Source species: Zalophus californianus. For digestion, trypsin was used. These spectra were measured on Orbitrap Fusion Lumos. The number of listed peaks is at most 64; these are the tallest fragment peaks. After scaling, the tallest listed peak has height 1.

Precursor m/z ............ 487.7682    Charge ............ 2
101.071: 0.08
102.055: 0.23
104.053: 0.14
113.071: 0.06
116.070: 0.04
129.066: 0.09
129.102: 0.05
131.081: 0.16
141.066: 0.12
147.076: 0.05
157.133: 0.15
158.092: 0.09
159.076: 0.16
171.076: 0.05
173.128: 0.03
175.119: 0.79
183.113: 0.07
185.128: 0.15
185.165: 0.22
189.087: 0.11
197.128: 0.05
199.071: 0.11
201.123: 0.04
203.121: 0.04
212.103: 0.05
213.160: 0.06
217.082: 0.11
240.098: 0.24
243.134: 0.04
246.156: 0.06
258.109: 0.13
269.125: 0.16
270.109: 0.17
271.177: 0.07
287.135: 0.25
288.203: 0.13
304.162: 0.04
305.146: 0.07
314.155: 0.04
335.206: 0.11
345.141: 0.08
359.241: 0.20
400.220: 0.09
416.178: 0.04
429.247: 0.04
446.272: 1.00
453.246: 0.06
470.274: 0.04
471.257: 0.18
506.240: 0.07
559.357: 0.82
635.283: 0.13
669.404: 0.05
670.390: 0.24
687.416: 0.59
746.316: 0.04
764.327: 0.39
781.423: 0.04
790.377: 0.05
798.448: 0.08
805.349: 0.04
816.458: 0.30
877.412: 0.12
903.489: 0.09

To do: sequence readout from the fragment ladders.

Precursor neutral mass is 973.522 Da (m/z 487.7682, charge state 2+).

The y ions, taken from the C-terminus, build up from water plus a proton (19.018):
y1 175.119: +156.101 = R
y2 288.203: +113.084 = L/I
y3 359.241: +71.038 = A
y4 446.272: +87.031 = S
y5 559.357: +113.085 = L/I
y6 687.416: +128.059 = Q
y7 816.458: +129.042 = E
y8 903.489: +87.031 = S
Whole peptide (MH+) minus the last y ion: 71.04 = A

In the b series, reading runs from the N-terminus and begins at a proton (1.007):
b2 159.076: +158.069 = perhaps A + S, or G + T (order unknown)
b4 416.178: +257.102 = perhaps A + W, or C(+57.02) + P, or E + Q (order unknown)

Peptide match ASEQLSALR; calc. mass 973.519 Da. Caveat: nothing in these steps tells L from I.

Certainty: 99%
Fragment ions: imm(Q) = 101.071, imm(E) = 102.055, a2 = 131.081, b2-H2O = 141.066, int. AL-CO = 157.133, y1-NH3 = 158.092, b2 = 159.076, int. LS-CO = 173.128, y1 = 175.119, int. LS-H2O = 183.113, int. AL = 185.128, int. SE-CO = 189.087, int. SE-H2O = 199.071, int. LS = 201.123, int. SE = 217.082, int. EQ-H2O = 240.098, int. EQ = 258.109, b3-H2O = 270.109, y2-NH3 = 271.177, y2 = 288.203, y6-H2O^2+ = 335.206, int. SEQ = 345.141, y3 = 359.241, y7-NH3^2+ = 400.220, b4 = 416.178, y4-NH3 = 429.247, y4 = 446.272, y5 = 559.357, y6-H2O = 669.404, y6-NH3 = 670.390, y6 = 687.416, y7-H2O = 798.448, y7 = 816.458, y8 = 903.489